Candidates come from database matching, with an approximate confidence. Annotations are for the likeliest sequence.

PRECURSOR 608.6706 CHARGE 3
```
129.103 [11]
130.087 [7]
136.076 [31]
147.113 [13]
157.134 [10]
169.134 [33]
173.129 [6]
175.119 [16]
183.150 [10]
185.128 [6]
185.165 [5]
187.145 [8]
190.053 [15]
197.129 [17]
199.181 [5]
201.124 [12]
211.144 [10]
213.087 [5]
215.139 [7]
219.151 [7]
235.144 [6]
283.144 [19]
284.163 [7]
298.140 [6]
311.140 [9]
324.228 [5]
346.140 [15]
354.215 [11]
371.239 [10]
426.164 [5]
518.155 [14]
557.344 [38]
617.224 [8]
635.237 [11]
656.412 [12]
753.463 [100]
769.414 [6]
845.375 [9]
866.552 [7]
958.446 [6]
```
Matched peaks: [(175.119, "y1"), (371.239, "y3"), (557.344, "y5"), (656.412, "y6"), (753.463, "y7"), (866.552, "y8"), (635.237, "b6"), (845.375, "b8"), (354.215, "y3-NH3"), (518.155, "b5-H2O"), (617.224, "b6-H2O"), (169.134, "int. VP-CO"), (183.150, "int. PL-CO"), (197.129, "int. VP"), (211.144, "int. PL"), (284.163, "int. PVS"), (324.228, "int. PLI")]
Peptide: EDSGM(ox)VPLIIPVSVPVR
Confidence: almost certain, 99%
Modifications: oxidation on M5
Molecular formula: C81H138N20O25S
Theoretical neutral mass: 1822.9863 Da
Mass error: +2.0 ppm
Intensity explained: 59%
Bond coverage: 8 of 16
Protein's organism: Homo sapiens

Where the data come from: Origin (species): Homo sapiens. Peptides were produced with trypsin as the protease. Note that fragmentation was by HCD.